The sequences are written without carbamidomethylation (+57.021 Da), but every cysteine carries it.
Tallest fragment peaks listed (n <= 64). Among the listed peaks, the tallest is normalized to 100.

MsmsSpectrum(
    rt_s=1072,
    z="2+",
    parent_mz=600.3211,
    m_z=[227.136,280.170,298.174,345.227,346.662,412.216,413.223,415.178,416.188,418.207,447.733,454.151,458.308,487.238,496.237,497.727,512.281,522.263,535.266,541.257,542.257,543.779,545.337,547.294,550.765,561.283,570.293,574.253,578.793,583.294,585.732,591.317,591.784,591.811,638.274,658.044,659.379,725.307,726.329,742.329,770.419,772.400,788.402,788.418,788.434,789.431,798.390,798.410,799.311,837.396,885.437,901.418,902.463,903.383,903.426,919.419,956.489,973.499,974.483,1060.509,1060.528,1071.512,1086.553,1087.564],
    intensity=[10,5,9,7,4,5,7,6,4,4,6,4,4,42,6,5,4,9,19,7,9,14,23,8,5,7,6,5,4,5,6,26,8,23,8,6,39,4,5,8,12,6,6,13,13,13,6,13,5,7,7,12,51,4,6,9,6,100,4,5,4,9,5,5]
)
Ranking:
* (+26)-ISANENSLAVR, probability 0.80
Annotated peaks:
973.499: y9+
902.463: y8+
659.379: y6+
591.317: p-H2O++
591.811: p-NH3++
545.337: y5+
788.418: y7+
227.136: b2+
298.174: b3+
742.329: b7+
638.274: b6-NH3+
541.257: b5+
885.437: y8-NH3+
412.216: b4+
725.307: b7-NH3+
458.308: y4+
1060.528: y10+

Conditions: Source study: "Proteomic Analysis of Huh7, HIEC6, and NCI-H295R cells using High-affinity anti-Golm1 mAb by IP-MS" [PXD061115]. The sample under study is from Homo sapiens. Sample details: strain: HIEC-6; treatment: control IgG pull-down; extract: immunoprecipitation. Cleavage enzyme: trypsin. The measurements were made on Bruker Daltonics timsTOF series.